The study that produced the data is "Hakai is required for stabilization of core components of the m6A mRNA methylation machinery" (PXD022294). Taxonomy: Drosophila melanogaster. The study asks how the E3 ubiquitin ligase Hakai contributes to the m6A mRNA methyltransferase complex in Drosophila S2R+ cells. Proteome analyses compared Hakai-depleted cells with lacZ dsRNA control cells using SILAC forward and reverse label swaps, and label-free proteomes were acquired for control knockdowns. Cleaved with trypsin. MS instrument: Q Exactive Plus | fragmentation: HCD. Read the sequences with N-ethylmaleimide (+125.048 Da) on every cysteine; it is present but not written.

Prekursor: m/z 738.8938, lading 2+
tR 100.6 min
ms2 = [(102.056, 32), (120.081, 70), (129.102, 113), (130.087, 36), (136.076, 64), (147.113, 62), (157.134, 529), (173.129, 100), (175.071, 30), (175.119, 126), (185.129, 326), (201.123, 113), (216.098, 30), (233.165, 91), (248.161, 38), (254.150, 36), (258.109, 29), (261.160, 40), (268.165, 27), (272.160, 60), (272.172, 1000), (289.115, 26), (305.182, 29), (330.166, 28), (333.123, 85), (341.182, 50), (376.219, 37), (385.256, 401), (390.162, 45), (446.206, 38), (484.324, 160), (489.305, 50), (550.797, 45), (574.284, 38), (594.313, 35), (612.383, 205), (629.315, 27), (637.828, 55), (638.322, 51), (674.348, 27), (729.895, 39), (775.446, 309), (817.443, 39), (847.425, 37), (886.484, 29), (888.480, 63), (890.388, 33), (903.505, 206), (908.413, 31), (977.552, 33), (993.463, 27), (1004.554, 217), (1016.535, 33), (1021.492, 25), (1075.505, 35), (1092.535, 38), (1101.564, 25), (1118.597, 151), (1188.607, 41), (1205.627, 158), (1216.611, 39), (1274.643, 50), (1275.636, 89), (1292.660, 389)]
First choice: AISSNTQYQVIPR
Probability correct: 99%
Theoretical neutral mass: 1475.7732 Da
Mass error: -0.1 ppm
Intensity explained: 81%
Bond coverage: 11 of 12
Measured neutral mass: 1475.773 Da
Stretches of unproven order: A1-I2
Identified fragments: immonium Y 136.076, a2 157.134, internal IS-CO 173.129, internal SS 175.071, y1 175.119, b2 185.129, internal IS 201.123, internal NT 216.098, b3-H2O 254.150, b3 272.160, y2 272.172, internal SSN 289.115, b4-H2O 341.182, y3 385.256, internal SSNT 390.162, y4 484.324, y9-H2O++ 550.797, b6 574.284, y10-H2O++ 594.313, y5 612.383, y11-H2O++ 637.828, y11-NH3++ 638.322, parent-H2O++ 729.895, y6 775.446, y7-NH3 886.484, y7 903.505, b9 993.463, y8 1004.554, b10-NH3 1075.505, b10 1092.535, y9-NH3 1101.564, y9 1118.597, b11 1205.627, y11-H2O 1274.643, y11-NH3 1275.636, y11 1292.660